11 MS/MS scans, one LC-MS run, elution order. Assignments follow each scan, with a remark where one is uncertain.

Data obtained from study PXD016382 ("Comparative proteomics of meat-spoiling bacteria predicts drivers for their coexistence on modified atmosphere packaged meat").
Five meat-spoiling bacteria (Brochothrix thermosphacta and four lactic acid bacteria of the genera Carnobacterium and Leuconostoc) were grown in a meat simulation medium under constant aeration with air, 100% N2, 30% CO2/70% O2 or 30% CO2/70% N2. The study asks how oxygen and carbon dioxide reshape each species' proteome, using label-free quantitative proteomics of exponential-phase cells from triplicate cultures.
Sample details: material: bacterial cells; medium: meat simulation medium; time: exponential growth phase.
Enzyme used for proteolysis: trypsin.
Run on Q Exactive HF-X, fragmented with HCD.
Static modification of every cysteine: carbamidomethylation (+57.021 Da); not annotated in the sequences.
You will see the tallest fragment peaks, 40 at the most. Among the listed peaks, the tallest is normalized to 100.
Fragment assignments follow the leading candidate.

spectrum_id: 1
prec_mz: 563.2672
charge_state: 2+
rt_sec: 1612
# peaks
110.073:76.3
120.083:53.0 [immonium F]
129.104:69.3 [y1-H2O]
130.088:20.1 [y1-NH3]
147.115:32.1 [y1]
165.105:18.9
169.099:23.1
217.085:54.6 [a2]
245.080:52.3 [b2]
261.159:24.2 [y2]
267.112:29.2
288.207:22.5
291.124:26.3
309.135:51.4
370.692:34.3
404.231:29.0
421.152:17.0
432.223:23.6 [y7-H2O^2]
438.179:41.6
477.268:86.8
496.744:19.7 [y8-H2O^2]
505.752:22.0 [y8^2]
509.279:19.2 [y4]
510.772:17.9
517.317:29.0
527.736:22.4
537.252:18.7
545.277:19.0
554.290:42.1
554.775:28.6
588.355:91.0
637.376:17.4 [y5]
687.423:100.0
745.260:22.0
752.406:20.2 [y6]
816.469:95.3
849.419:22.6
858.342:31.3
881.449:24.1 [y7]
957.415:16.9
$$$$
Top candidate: N(deam)EEDKFTNK
Confidence: 0.99
Backbone bonds with an ion: 7 of 8
Measured neutral mass: 1124.520 Da

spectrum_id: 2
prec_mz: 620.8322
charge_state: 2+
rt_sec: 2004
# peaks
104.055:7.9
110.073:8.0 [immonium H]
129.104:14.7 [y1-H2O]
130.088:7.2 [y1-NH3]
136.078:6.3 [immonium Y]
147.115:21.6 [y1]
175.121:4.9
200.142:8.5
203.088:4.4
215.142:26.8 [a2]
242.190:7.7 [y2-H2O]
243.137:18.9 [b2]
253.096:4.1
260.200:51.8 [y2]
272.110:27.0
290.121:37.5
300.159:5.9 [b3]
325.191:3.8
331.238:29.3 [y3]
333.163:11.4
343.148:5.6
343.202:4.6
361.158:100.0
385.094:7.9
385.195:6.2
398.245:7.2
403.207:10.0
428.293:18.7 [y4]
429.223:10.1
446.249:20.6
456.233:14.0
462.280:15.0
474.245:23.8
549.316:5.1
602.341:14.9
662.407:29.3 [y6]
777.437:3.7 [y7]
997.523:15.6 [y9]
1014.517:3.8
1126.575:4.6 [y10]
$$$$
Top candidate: IEGYDPHPAIK with an M+1 precursor
Confidence: 0.99
Backbone bonds with an ion: 9 of 10
Measured neutral mass: 1239.650 Da (M+1 peak)

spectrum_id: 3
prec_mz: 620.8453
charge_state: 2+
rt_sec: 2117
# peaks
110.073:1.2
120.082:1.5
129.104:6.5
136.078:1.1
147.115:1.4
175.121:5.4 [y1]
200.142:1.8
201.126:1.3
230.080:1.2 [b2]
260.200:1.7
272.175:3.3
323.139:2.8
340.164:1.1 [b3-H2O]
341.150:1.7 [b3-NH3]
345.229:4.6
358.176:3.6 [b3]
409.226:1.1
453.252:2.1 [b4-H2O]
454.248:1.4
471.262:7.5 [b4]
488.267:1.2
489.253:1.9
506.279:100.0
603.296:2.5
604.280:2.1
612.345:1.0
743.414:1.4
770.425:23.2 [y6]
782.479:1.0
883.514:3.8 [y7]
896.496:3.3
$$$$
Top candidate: NN(deam)KIPQLQER
Confidence: 0.45
Close rivals: N(deam)NKIPQLQER 0.40; something else 0.15
The fragments leave the site open.
Measured neutral mass: 1239.676 Da

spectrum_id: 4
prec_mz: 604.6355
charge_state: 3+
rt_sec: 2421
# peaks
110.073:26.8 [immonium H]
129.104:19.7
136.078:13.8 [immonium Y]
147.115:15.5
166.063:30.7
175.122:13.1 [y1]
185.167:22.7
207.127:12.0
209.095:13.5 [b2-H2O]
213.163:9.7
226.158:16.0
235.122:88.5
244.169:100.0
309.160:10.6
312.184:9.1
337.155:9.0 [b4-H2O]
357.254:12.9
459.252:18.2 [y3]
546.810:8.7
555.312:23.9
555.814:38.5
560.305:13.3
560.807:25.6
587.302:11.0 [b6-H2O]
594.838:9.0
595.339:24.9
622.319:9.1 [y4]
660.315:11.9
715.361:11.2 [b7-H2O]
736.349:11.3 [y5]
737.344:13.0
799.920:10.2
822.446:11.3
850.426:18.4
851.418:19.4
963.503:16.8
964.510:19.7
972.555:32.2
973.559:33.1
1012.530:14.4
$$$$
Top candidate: EPGALHQLNDNYFHR with an M+1 precursor
Confidence: 0.85
Close rivals: something else 0.15
Backbone bonds with an ion: 4 of 14
Measured neutral mass: 1810.885 Da (M+1 peak)

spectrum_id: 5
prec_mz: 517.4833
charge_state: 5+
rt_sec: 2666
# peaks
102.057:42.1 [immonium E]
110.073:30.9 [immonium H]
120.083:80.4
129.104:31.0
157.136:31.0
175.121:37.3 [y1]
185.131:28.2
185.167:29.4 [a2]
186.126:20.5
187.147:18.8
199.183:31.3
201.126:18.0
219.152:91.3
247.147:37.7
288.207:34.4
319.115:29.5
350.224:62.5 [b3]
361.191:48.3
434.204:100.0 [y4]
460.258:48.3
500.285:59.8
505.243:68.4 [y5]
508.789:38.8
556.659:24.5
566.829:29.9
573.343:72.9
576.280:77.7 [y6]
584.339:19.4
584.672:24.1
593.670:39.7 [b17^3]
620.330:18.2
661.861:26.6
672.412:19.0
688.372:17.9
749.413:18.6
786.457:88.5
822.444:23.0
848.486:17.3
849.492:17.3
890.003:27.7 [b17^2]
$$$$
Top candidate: VLHPVAGKPMVEHVVGQVEAAGSDR with an M+1 precursor
Confidence: 0.90
Backbone bonds with an ion: 6 of 24
Measured neutral mass: 2582.380 Da (M+1 peak)

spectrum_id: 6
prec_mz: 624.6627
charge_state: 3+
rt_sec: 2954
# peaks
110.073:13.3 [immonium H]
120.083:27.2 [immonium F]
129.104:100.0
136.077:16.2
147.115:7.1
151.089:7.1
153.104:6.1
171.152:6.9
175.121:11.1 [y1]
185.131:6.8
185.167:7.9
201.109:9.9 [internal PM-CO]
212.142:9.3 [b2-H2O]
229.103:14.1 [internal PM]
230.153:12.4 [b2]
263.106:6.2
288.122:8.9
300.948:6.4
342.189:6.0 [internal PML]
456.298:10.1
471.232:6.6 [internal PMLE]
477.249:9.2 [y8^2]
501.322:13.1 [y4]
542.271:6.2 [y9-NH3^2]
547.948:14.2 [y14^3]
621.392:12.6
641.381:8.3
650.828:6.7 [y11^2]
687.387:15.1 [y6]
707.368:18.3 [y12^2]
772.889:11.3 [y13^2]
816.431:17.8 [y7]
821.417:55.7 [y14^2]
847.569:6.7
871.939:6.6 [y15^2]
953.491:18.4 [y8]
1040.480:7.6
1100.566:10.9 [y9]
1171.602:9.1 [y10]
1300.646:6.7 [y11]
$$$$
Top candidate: KTPMLEAFHEADNVLR with an M+1 precursor
Confidence: 0.99
Backbone bonds with an ion: 12 of 15
Measured neutral mass: 1870.966 Da (M+1 peak)

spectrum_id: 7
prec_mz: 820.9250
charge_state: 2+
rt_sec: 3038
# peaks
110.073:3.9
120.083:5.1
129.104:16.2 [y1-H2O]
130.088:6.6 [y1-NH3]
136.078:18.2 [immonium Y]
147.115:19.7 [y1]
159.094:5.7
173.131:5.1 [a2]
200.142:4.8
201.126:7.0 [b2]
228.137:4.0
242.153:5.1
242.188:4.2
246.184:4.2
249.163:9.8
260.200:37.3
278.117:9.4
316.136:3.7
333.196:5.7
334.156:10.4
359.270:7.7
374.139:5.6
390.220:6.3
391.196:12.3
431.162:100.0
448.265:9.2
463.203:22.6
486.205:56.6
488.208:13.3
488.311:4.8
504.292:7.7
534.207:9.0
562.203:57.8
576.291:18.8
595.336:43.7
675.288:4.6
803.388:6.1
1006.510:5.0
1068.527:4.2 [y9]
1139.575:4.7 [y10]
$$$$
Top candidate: SLTAEADYTIDVQSK
Confidence: 0.65
Close rivals: something else 0.35
Measured neutral mass: 1639.835 Da

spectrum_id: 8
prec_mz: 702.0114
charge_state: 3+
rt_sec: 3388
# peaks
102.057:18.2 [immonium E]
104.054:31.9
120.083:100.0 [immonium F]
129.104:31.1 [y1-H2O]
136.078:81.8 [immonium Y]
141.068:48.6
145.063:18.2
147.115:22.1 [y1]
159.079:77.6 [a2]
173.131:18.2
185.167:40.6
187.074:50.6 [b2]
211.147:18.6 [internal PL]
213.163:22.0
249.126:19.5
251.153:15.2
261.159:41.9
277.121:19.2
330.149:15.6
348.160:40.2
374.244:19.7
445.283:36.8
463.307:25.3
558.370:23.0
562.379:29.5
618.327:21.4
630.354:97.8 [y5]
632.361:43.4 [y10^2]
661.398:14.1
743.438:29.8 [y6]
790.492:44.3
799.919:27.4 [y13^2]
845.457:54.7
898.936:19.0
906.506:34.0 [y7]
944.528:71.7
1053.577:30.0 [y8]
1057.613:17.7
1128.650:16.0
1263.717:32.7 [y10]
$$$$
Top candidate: GEN(deam)GFGYDPLFYLPEKEK
Confidence: 0.85
Close rivals: something else 0.15
Backbone bonds with an ion: 8 of 17
Measured neutral mass: 2103.012 Da

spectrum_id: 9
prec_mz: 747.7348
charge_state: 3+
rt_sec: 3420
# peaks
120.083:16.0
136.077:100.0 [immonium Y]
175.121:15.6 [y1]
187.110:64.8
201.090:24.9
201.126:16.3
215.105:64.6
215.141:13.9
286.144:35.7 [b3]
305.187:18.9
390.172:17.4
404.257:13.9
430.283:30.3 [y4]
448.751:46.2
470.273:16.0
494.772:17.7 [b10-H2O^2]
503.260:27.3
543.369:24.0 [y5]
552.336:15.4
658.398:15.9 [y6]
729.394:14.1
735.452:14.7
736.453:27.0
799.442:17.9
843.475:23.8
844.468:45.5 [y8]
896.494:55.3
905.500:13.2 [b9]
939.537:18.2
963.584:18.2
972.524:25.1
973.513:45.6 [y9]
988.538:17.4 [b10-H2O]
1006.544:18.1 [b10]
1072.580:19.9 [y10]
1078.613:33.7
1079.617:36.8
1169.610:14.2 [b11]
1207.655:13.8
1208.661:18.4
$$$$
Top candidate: IGDIGHAIQTYVEGEN(deam)LGVVR
Confidence: 0.99
Backbone bonds with an ion: 10 of 20
Measured neutral mass: 2240.183 Da

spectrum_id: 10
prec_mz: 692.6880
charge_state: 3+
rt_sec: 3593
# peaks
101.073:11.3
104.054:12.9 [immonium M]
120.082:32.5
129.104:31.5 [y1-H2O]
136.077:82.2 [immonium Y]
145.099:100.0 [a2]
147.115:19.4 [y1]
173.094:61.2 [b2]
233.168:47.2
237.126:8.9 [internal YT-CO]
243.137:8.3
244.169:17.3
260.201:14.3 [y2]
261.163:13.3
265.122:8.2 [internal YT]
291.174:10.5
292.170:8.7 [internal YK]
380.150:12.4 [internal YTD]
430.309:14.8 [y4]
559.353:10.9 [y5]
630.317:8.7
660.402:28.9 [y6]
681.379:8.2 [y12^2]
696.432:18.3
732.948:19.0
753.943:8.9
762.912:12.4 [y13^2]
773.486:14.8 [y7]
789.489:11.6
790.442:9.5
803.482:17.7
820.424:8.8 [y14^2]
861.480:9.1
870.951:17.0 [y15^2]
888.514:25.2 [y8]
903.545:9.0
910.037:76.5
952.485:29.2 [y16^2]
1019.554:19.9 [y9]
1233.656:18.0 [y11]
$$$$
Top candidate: TAYTDYKDVMDLTEGLIK
Confidence: 0.99
Backbone bonds with an ion: 14 of 17
Measured neutral mass: 2075.042 Da

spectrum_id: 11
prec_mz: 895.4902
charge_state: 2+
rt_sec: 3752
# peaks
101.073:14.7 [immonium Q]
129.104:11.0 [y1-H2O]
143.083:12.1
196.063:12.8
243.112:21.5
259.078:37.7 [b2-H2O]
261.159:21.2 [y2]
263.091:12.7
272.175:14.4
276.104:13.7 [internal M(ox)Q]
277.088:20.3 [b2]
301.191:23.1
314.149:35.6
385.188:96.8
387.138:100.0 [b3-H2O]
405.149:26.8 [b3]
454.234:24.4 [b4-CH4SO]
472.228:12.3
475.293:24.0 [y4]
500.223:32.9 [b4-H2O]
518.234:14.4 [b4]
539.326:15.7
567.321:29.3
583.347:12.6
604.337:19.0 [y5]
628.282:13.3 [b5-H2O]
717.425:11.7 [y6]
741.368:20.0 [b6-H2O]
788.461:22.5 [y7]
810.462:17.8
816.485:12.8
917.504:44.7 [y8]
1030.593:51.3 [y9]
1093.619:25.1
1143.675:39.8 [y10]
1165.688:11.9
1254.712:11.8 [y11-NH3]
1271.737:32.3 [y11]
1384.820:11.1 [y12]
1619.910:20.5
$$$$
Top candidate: EM(ox)QLQLIEALETLNK with an M+1 precursor
Confidence: 0.99
Backbone bonds with an ion: 11 of 14
Measured neutral mass: 1788.966 Da (M+1 peak)